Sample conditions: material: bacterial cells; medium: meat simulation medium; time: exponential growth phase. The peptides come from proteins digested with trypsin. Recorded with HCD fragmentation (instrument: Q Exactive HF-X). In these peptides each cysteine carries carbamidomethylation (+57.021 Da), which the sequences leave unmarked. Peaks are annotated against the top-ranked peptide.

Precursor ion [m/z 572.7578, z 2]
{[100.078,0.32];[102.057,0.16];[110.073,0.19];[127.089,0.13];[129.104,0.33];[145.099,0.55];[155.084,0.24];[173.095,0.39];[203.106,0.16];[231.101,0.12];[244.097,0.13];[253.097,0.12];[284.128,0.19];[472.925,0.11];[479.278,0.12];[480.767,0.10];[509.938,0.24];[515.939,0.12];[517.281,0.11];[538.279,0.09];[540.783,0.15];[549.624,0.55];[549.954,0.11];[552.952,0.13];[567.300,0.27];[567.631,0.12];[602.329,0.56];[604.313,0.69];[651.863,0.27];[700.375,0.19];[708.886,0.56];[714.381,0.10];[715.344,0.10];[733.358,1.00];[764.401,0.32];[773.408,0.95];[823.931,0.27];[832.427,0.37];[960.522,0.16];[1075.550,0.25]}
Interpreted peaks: b(2) +TT = 203.106
Proposed peptides: {"TTM(ox)NEVYDR": "low"}